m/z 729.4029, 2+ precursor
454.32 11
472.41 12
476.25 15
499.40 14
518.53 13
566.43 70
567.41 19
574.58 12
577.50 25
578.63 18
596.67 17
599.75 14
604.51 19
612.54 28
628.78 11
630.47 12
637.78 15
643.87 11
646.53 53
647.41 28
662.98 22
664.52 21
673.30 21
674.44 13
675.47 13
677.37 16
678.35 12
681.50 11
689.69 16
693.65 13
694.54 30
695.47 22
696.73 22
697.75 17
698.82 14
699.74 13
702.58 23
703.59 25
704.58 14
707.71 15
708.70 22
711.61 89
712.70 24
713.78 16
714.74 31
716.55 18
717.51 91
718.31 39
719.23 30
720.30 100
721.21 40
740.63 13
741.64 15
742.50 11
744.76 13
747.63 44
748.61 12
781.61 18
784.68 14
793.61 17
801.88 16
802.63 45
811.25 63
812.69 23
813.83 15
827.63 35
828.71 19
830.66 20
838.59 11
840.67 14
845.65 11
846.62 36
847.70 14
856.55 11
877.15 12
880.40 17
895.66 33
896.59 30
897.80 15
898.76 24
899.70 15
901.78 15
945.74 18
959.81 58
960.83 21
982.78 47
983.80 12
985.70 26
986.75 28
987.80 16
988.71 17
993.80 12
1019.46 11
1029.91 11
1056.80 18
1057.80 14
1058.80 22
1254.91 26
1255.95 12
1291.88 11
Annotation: 499.40: b5, 518.53: y6, 612.54: b6, 646.53: y8, 647.41: y8 iso1, 693.65: b7-18, 694.54: b7-17, 711.61: b7, 712.70: b7 iso1, 720.30: precursor-18^2, 747.63: y9, 748.61: y9 iso1, 812.69: b8, 813.83: b8 iso1, 846.62: y10, 847.70: y10 iso1, 959.81: y11, 960.83: y11 iso1, 1058.80: y12, 1254.91: b14, 1255.95: b14 iso1
First choice: NGDLVLVTGATGGVGK 99%
Monoisotopic mass: 1456.7886 Da; Cleavages seen: 7 of 15; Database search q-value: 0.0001; From protein: NAD(P)-binding domain-containing protein (SELMODRAFT_175261, D8RXV5); Location: 106-121; Observed mass: 1456.791 Da

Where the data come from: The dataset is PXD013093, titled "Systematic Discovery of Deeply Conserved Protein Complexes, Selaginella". The biological source of the sample is Selaginella moellendorffii. The sample: run type: fraction series; material: green tissue; extract: native protein extract, size exclusion chromatography; fraction: SEC fraction 20. Proteolytic enzyme: trypsin. These spectra were measured on Orbitrap Fusion Lumos. The fragment scans are low resolution (about ±0.5 m/z).